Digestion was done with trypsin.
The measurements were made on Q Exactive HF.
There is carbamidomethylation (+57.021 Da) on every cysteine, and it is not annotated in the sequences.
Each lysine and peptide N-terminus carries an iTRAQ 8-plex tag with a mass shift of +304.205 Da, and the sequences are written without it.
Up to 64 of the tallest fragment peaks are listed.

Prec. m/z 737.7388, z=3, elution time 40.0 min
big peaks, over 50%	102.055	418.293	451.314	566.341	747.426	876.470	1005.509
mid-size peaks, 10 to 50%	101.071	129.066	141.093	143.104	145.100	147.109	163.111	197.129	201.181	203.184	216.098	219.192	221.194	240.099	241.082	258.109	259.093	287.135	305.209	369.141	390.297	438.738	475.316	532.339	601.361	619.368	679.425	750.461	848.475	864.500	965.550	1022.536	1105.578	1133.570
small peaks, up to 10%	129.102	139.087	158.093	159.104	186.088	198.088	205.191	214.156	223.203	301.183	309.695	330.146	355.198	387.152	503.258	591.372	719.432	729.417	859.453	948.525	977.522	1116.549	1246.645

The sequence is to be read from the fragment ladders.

Neutral precursor mass: 2210.195 Da, from m/z 737.7388 at charge 3+.

y ions read from the C-terminal end; the starting point is water plus a proton (19.018):
y1 451.314: +432.296 = K(+304.21)
y2 566.341: +115.027 = D
y3 679.425: +113.084 = L/I
y4 750.461: +71.036 = A
y5 864.500: +114.039 = N
y6 965.550: +101.050 = T
Subtract the last y ion from the whole peptide (MH+): 1245.65 = a gap of unknown composition

b-ion series, N-terminus onward, starting at 1.007 (a proton):
b1 418.293: +417.286 = L/I with the terminal +304.21
b2 475.316: +57.023 = G
b3 532.339: +57.023 = G
b4 619.368: +87.029 = S
b5 747.426: +128.058 = Q
b6 876.470: +129.044 = E
b7 1005.509: +129.039 = E
b8 1133.570: +128.061 = Q
b9 1246.645: +113.075 = L/I

The spectrum matches LGGSQEEQITNAIDK, whose calculated mass is 2210.200 Da. The masses do not tell L from I, so that choice is not read from the ladders.

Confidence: 0.99
Peak assignments:
m/z 451.314: y1
m/z 566.341: y2
m/z 679.425: y3
m/z 750.461: y4
m/z 864.500: y5
m/z 965.550: y6
m/z 418.293: b1
m/z 475.316: b2
m/z 532.339: b3
m/z 619.368: b4
m/z 747.426: b5
m/z 876.470: b6
m/z 1005.509: b7
m/z 1133.570: b8
m/z 1246.645: b9
m/z 948.525: y6-NH3
m/z 601.361: b4-H2O
m/z 729.417: b5-H2O
m/z 859.453: b6-NH3
m/z 1116.549: b8-NH3
m/z 390.297: a1
m/z 591.372: a4
m/z 719.432: a5
m/z 848.475: a6
m/z 1105.578: a8
m/z 158.093: int(NA-CO)
m/z 186.088: int(NA)
m/z 198.088: int(SQ-H2O)
m/z 216.098: int(SQ)
m/z 240.099: int(QE-H2O)
m/z 241.082: int(EE-H2O)
m/z 258.109: int(QE)
m/z 259.093: int(EE)
m/z 287.135: int(TNA)
m/z 101.071: imm. Q
m/z 102.055: imm. E
m/z 305.209: intact tag